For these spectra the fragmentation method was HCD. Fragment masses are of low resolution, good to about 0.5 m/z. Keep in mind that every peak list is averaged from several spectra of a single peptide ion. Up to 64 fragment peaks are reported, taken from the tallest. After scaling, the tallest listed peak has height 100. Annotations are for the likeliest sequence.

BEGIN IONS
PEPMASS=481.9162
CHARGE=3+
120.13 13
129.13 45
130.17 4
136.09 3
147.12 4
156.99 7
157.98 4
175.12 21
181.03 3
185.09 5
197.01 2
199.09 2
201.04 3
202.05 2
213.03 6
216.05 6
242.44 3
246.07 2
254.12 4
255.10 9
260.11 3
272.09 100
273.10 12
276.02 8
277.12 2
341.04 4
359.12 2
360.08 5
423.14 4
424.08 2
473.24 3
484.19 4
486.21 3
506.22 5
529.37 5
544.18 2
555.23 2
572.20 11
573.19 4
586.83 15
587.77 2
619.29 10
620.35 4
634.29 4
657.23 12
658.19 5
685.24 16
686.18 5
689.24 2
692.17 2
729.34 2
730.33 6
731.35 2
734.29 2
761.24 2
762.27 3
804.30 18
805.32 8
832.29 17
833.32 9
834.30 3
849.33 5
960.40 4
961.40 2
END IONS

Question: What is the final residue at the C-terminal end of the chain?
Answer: Arginine (R).

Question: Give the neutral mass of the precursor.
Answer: 1442.727 Da; that is (m/z − 1.00728) times 3.

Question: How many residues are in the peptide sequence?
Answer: Number of residues: 12.

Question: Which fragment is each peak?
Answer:
175.12 → y1 +R
484.19 → y4 +PDP
201.04 → b3++ +DRE
572.20 → b5 +NG
685.24 → b6 +L
832.29 → b7 +F
960.40 → b8 +K
529.37 → b9++ +P
657.23 → a6
804.30 → a7
255.10 → b2-NH3 or y2-NH3
272.09 → y2 or b2
586.83 → b10++ or y10++
120.13 → F immonium
573.19 → b5 13C
686.18 → b6 13C
833.32 → b7 13C
961.40 → b8 13C

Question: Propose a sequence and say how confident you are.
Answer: DRENGLFKPDPR
ID confidence: 0.99

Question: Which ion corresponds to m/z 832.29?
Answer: The ion b7 accounts for m/z 832.29: the first 7 residues (DRENGLF), charge 1+.

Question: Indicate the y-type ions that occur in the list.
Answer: y1 and y4.

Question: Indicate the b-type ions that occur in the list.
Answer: b3, b5, b6, b7, b8 and b9.